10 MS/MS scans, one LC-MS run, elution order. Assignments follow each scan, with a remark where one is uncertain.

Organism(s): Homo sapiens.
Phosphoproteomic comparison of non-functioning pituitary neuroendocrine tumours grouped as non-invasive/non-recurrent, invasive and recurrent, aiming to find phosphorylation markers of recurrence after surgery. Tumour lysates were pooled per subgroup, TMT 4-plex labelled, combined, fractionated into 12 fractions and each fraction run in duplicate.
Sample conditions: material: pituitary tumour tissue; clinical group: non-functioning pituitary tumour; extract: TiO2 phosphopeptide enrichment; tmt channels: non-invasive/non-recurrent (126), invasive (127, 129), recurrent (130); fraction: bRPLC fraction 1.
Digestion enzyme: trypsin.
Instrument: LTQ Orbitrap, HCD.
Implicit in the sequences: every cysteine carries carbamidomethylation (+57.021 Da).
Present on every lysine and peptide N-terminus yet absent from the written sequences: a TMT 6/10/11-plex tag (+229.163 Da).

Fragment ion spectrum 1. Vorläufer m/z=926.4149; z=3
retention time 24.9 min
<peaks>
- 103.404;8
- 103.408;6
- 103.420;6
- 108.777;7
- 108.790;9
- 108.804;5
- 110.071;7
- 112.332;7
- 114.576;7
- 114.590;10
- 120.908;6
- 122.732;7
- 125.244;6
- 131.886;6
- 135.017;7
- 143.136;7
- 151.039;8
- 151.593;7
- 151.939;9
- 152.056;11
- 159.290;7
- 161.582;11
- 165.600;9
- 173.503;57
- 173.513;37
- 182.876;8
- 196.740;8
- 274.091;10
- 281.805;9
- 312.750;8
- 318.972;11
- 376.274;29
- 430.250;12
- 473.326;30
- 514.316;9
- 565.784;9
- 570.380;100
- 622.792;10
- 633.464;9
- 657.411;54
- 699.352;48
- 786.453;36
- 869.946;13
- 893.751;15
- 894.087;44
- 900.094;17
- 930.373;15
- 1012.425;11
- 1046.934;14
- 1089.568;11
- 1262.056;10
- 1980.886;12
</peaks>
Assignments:
y3	570.380
y4	657.411
b5-H3PO4	699.352
precursor-H3PO4^3 M+1	894.087
y5	786.453
y2	473.326
y1	376.274
precursor-H3PO4^3	893.751
y18	1980.886
b2	430.250
immonium H	110.071
Top hit: AEAES[+79.9663]PGGASESDQDGGHESPPK
Confidence in the match: 0.90
Competing matches: none
Elemental formula: C105[13C]8H176N29[15N]2O48P
Precursor mass error: -0.1 ppm
Matched intensity: 47%
Taxon: Homo sapiens
Order not shown by the fragments: A1-E2, A3-S5, P6-H18

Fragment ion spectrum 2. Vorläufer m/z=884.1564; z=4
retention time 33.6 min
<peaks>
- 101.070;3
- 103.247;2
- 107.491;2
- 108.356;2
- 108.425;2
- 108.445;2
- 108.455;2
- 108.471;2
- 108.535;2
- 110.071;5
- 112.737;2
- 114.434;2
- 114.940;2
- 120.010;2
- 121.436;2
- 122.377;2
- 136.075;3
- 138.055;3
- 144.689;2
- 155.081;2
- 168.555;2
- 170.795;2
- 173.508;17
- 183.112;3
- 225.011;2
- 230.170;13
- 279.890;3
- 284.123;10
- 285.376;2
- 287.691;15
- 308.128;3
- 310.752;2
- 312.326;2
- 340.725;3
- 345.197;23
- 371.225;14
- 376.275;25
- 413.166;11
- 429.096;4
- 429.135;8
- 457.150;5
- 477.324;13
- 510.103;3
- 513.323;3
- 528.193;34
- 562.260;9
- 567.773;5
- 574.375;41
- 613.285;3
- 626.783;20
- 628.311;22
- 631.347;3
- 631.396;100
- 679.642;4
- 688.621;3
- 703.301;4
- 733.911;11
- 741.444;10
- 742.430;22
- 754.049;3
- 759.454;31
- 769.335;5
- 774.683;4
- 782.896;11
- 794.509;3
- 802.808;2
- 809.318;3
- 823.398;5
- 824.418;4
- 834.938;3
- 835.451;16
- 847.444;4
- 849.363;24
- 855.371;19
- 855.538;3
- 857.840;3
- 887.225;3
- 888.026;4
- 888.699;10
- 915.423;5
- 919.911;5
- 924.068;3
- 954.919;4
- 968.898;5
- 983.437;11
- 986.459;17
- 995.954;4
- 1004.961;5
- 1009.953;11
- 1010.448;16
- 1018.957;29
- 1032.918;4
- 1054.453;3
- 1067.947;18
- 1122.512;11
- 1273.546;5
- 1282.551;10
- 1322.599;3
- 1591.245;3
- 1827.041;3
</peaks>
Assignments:
y4	631.396
y3	574.375
int PGEED	528.193
y5	759.454
b19-H3PO4^2	1018.957
y1	376.275
b1	345.197
y5-NH3	742.430
b4	628.311
b10^2	626.783
b19^2	1067.947
b8	986.459
y3^2	287.691
y5-H2O^2	371.225
tag ion	230.170
y2	477.324
int PGEE	413.166
b18-H3PO4^2	983.437
int PAD	284.123
y5-H2O	741.444
b24-H3PO4^2	1282.551
b9^2	562.260
immonium H	110.071
b7	915.423
b24^3	888.026
b17-H3PO4^2	954.919
b18^3	688.621
immonium Q	101.070
int PG	155.081
Top hit: DPADASEAHESSS[+79.9663]RGEAGAPGEEDIQGPTK
Confidence in the match: 0.35
Competing matches: DPADASEAHESS[+79.9663]SRGEAGAPGEEDIQGPTK (confidence 0.35); DPADASEAHES[+79.9663]SSRGEAGAPGEEDIQGPTK (confidence 0.30)
Taxon: Homo sapiens

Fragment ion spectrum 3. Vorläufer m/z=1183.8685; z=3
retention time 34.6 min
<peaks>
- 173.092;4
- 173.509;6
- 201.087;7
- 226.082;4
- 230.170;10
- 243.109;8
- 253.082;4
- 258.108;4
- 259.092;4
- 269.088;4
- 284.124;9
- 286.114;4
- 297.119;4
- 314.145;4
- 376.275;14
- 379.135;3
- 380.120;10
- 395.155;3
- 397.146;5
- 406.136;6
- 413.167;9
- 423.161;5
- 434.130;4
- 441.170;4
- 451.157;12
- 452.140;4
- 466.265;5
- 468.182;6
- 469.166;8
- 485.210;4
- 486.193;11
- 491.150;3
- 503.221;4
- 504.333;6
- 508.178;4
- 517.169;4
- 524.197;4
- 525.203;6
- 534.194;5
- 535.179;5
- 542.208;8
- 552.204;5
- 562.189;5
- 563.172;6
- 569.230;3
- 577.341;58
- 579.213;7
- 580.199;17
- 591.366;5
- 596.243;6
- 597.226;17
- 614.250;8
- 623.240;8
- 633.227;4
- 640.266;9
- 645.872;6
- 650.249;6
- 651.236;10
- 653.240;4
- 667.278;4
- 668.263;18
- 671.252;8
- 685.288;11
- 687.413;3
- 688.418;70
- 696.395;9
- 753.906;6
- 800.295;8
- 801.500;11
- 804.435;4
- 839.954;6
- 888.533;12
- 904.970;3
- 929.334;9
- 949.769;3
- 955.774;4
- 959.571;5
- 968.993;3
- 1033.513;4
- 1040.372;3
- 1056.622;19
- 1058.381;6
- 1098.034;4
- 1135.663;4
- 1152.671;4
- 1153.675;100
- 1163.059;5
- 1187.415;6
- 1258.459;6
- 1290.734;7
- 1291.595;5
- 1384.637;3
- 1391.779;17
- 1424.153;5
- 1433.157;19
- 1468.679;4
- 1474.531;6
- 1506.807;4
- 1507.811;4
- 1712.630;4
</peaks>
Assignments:
y8	1153.675
y8^2	577.341
y7	1056.622
y6	959.571
int YFSS	485.210
Top hit: SSM[+15.9949]SS[+79.9663]CGSSGYFSSSPTLSSSPPVLCNPK
Confidence in the match: 0.10
Competing matches: SSM[+15.9949]S[+79.9663]SCGSSGYFSSSPTLSSSPPVLCNPK (confidence 0.10); SSM[+15.9949]SSCGS[+79.9663]SGYFSSSPTLSSSPPVLCNPK (confidence 0.05); SSM[+15.9949]SSCGSSGYFSSS[+79.9663]PTLSSSPPVLCNPK (confidence 0.05); anything else (confidence 0.70)

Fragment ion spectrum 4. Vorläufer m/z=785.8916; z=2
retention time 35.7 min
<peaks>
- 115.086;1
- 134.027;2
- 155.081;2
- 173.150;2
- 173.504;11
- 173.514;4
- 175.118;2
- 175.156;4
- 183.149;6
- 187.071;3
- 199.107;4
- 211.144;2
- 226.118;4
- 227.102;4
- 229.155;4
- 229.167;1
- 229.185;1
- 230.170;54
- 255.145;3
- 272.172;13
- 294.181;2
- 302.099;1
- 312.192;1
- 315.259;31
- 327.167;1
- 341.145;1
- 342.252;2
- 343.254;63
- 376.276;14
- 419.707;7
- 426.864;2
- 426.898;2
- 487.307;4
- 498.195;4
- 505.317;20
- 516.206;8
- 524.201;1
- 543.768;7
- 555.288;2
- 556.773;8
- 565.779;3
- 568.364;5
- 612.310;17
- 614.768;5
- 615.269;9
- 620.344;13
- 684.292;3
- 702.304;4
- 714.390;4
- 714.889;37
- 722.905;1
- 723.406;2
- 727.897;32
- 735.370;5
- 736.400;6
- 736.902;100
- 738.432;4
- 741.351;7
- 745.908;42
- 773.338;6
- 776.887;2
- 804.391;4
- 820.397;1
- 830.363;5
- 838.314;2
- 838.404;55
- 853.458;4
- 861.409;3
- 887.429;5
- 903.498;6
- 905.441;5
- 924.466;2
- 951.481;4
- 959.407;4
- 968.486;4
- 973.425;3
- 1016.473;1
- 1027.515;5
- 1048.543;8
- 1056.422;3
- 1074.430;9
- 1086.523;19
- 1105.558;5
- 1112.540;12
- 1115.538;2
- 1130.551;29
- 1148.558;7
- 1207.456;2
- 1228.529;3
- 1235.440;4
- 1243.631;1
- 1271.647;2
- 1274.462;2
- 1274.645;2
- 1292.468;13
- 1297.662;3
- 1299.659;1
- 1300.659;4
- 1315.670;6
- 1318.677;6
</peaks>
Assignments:
precursor-H3PO4^2	736.902
b1	343.254
tag ion	230.170
a1	315.259
y8-H3PO4	1130.551
y2	505.317
y1	376.276
y3	620.344
b3	568.364
y8^2	614.768
y4	735.370
y6-H3PO4	905.441
b6-H3PO4	853.458
b7-H3PO4	968.486
y2-H2O	487.307
b5-H3PO4	738.432
y5-H3PO4	804.391
y8	1228.529
y8-H3PO4^2	565.779
precursor-H2O^2	776.887
int PQT	327.167
Top hit: LPQTS[+79.9663]DDEK
Confidence in the match: 0.70
Competing matches: LPQT[+79.9663]SDDEK (confidence 0.25)
Taxon: Homo sapiens

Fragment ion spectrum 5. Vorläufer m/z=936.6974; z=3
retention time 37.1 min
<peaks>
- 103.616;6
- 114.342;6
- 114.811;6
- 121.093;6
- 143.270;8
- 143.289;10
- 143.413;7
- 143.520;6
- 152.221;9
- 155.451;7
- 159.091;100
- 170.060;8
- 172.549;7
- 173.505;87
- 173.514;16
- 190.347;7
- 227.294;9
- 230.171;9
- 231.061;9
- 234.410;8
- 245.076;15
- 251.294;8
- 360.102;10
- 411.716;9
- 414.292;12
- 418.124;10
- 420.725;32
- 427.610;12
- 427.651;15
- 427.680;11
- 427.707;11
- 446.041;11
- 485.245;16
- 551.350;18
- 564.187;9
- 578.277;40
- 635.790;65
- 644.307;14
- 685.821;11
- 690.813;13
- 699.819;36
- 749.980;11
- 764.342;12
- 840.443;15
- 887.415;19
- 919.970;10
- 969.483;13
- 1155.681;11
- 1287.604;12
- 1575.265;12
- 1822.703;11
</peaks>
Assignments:
immonium W	159.091
b10^2	635.790
b9^2	578.277
b11^2	699.819
b6^2	420.725
b3	551.350
b7^2	485.245
int DE	245.076
b6	840.443
b7	969.483
b11-H2O^2	690.813
b2	414.292
int DED	360.102
y2-H2O	231.061
tag ion	230.171
y4	564.187
b6-H2O^2	411.716
Top hit: AIHSSDEGEDQAGDEDEDDEWDD
Confidence in the match: 0.90
Competing matches: none
Elemental formula: C109[13C]4H159N28[15N]O55
Precursor mass error: +2.2 ppm
Matched intensity: 51%
Taxon: Homo sapiens
Order not shown by the fragments: A1-I2, S4-D6, G8-E9, A12-D19, E20-D23

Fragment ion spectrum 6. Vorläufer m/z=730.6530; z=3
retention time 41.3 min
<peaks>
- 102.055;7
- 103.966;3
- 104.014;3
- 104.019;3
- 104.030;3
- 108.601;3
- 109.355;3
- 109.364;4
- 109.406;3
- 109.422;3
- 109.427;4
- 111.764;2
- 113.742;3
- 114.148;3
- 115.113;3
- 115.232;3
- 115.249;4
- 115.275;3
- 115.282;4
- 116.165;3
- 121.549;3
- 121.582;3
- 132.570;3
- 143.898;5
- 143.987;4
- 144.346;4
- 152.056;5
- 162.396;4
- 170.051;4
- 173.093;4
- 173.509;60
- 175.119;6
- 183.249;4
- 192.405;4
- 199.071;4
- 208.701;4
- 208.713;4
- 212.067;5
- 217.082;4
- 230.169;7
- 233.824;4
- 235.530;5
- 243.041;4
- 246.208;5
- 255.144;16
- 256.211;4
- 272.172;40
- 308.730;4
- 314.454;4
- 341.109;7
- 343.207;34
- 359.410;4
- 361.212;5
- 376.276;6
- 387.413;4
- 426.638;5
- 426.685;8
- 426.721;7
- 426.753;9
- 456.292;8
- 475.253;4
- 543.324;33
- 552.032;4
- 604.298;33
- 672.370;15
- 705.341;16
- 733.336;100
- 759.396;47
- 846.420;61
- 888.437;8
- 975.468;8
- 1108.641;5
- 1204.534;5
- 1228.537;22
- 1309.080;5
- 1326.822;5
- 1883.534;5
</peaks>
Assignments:
b4	733.336
b5	846.420
y7	759.396
y2	272.172
y3	343.207
y5	543.324
b3	604.298
a4	705.341
y2-NH3	255.144
y6	672.370
y8	888.437
y4	456.292
y9	975.468
tag ion	230.169
immonium E	102.055
y1	175.119
b9-H3PO4	1204.534
b1	361.212
b2	475.253
int SE-H2O	199.071
int SE	217.082
Top hit: MNEEISS[+79.9663]DSESESLAPR
Confidence in the match: 0.75
Competing matches: MNEEIS[+79.9663]SDSESESLAPR (confidence 0.20)
Taxon: Homo sapiens

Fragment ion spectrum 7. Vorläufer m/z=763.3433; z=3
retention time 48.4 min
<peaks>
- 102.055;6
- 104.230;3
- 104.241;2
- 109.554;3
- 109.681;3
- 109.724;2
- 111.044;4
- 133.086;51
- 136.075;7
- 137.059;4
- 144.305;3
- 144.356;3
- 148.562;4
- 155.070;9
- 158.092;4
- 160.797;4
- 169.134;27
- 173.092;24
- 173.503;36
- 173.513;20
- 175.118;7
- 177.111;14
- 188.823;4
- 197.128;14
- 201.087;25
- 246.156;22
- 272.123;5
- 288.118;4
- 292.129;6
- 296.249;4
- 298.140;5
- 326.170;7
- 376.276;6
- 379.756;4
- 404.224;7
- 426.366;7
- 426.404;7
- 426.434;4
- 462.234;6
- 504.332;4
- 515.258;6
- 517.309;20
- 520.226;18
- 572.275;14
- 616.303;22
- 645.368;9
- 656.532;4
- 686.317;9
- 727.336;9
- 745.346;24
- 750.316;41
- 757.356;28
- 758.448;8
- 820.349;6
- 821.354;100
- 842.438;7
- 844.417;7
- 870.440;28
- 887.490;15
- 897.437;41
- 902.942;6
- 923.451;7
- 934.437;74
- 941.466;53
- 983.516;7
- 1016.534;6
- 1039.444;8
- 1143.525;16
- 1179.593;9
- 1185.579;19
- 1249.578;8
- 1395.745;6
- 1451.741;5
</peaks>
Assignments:
b5	821.354
b6	934.437
y9-H3PO4	941.466
b4	750.316
b6-CH4SO	870.440
b5-CH4SO	757.356
int PV-CO	169.134
int AE	201.087
int AE-CO	173.092
y7-H3PO4	745.346
y6-H3PO4	616.303
y2	246.156
b9-CH4SO	1185.579
y9^2	520.226
y11-H3PO4	1143.525
int PV	197.128
b4-CH4SO	686.317
b9	1249.578
y9	1039.444
b7-CH4SO	983.516
y1	175.118
y8-H3PO4	844.417
int PVE	326.170
immonium E	102.055
y5-H3PO4	515.258
int AEA	272.123
y1-NH3	158.092
Top hit: M[+15.9949]EEDALLSDPVETS[+79.9663]AEAR
Confidence in the match: 0.95
Competing matches: M[+15.9949]EEDALLSDPVET[+79.9663]SAEAR (confidence 0.05)
Elemental formula: C88[13C]4H152N22[15N]O40PS
Precursor mass error: -2.1 ppm
Matched intensity: 60%
Taxon: Homo sapiens
Order not shown by the fragments: M1-D4, L7-D9, P10-E16

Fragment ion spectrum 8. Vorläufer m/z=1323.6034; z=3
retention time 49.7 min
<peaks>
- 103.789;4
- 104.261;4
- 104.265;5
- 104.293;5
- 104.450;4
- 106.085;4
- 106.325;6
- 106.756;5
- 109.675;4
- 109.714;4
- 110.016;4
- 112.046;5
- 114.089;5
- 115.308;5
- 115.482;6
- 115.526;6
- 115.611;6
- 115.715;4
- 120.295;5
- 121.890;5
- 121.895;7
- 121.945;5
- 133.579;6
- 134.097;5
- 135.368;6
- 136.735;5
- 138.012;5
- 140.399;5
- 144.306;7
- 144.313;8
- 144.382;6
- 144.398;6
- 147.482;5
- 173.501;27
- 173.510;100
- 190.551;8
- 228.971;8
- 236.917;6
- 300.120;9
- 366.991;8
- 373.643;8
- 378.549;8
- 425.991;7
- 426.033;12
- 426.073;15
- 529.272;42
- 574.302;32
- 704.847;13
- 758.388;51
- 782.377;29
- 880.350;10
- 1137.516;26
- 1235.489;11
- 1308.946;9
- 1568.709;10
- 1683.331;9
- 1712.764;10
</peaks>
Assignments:
b5	758.388
y4	529.272
b3	574.302
y7-H3PO4	782.377
y10-H3PO4	1137.516
y10	1235.489
y15-H3PO4	1712.764
y7	880.350
int PSD	300.120
Top hit: ESQPSPPAQEAGYSTLAQSYPSDLPEEPSS[+79.9663]PQER
Confidence in the match: 0.55
Competing matches: ESQPSPPAQEAGYSTLAQSYPSDLPEEPS[+79.9663]SPQER (confidence 0.05); anything else (confidence 0.40)

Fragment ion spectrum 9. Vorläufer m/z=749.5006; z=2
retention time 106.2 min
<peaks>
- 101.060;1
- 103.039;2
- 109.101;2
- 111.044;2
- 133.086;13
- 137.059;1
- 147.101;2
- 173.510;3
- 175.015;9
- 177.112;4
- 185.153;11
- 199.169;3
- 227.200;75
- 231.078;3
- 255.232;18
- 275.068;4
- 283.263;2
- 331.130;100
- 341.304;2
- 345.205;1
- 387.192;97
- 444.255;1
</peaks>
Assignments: no assignments
Top hit: no confident match

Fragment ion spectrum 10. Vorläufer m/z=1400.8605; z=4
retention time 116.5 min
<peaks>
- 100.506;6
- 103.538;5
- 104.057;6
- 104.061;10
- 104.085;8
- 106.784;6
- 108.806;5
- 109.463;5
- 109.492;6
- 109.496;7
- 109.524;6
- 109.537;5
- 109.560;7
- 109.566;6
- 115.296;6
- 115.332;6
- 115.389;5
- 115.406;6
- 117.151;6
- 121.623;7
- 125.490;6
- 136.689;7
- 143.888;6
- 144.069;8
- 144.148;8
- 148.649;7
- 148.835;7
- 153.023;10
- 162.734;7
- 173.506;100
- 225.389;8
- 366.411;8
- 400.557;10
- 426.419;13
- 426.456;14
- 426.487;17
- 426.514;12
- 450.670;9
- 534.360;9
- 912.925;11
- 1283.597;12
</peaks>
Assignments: no assignments
Top hit: no confident match